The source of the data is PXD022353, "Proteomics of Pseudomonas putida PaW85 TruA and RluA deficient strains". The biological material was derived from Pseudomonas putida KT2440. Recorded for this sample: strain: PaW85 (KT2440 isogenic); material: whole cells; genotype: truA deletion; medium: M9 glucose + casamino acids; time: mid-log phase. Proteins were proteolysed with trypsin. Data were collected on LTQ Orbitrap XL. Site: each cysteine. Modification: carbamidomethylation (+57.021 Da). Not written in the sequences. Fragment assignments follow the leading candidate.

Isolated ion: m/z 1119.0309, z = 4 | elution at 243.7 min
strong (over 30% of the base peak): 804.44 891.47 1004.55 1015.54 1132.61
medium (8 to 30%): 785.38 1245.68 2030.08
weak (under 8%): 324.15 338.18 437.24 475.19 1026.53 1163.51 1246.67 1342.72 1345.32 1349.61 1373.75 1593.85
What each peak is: 338.18 y2 +YR | 804.44 y6 | 891.47 y7 +S | 1004.55 y8 +L | 1132.61 y9 +Q | 1245.68 y10 +L | 1373.75 y11 +Q | 1593.85 y13 +GY | 2030.08 y17 | 1015.54 y17^2 | 475.19 b4 | 1163.51 b11 | 324.15 int PPE | 437.24 int PPEL
Peptide matches: {"QMNTPYATGAQWYMQGPFNADAPPELGYQLQLSPQQIYR": "90%"}
Modifications: none
Molecular formula: C202H294N52O60S2
Theoretical neutral mass: 4472.0994 Da
Precursor mass error: -1.1 ppm
Explained intensity: 91%
Bonds covered: 11 of 38
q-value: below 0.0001
Source protein: Gluconate 2-dehydrogenase gamma subunit (PP_3384, Q88HH4)
Location: 99-137
Measured neutral mass: 4472.094 Da
Order not shown by the fragments: Q1-T4, P5-Q11, W12-A22, P23-L26, G27-Y28, P34-I37, Y38-R39